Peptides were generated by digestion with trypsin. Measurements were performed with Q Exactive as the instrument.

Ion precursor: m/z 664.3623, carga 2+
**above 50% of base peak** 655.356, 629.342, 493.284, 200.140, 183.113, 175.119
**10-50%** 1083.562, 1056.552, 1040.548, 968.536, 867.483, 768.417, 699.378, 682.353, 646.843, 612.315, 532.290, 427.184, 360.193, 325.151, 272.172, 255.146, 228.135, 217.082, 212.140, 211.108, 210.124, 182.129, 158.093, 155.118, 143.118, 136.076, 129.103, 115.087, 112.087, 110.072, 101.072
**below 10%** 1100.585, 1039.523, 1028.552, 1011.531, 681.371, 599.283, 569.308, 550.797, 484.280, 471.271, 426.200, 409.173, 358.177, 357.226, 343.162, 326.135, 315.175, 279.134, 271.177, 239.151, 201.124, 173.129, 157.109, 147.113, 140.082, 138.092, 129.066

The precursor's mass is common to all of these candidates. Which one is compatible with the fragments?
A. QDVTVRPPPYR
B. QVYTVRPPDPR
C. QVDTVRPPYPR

C, sequence QVDTVRPPYPR. Compare the matched b and y ions: 7 for A, 7 for B and 12 for C.

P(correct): 99%
Annotated peaks: 175.119 y1 | 272.172 y2 | 532.290 y4 | 629.342 y5 | 315.175 y5^2 | 493.284 y8^2 | 1100.585 y9 | 550.797 y9^2 | 228.135 b2 | 343.162 b3 | 699.378 b6 | 1056.552 b9 | 157.109 y1-H2O | 158.093 y1-NH3 | 255.146 y2-NH3 | 612.315 y5-NH3 | 768.417 y6-NH3 | 867.483 y7-NH3 | 968.536 y8-NH3 | 484.280 y8-H2O^2 | 1083.562 y9-NH3 | 210.124 b2-H2O | 211.108 b2-NH3 | 325.151 b3-H2O | 326.135 b3-NH3 | 426.200 b4-H2O | 427.184 b4-NH3 | 681.371 b6-H2O | 682.353 b6-NH3 | 1039.523 b9-NH3 | 101.072 a1 | 200.140 a2 | 1028.552 a9 | 655.356 precursor-H2O^2 | 173.129 int(TV-CO) | 183.113 int(TV-H2O) | 201.124 int(TV) | 217.082 int(DT) | 357.226 int(TVR) | 358.177 int(PPY) | 112.087 R-NH3 immonium | 136.076 Y immonium